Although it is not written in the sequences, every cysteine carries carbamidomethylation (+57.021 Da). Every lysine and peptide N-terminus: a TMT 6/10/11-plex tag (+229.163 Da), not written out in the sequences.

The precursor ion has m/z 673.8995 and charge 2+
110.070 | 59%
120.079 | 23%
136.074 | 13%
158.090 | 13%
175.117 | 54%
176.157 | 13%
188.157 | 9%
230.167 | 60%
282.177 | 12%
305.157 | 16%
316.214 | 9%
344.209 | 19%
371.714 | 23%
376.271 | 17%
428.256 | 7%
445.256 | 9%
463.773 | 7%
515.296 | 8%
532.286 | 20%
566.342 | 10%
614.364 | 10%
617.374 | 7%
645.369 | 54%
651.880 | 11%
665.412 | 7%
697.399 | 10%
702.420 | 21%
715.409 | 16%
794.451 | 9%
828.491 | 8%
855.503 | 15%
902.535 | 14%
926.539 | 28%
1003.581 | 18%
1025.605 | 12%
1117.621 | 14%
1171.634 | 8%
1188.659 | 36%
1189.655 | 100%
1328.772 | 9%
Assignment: NTSLPIAVFR (99%)
Mods: only the fixed ones | Calculated mass: 1345.7921 Da | Precursor error: -5.7 ppm | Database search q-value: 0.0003 | Order not fixed by the main ion series: P5-I6
Explained peaks: 120.08 immonium F, 158.09 y1-NH3, 175.12 y1, 230.17 tag ion, 282.18 int. PIA, 305.16 y2-NH3, 316.21 a1, 344.21 b1, 445.26 b2, 532.29 b3, 617.37 a4, 645.37 b4, 702.42 y6, 855.50 b6, 902.54 y8, 926.54 b7, 1003.58 y9, 1025.61 b8

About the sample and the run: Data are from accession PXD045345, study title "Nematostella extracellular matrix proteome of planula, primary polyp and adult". Sample from Nematostella vectensis. Sample details: material: decellularized mesoglea (extracellular matrix). Proteolysis was carried out with trypsin. Data were collected on Q Exactive.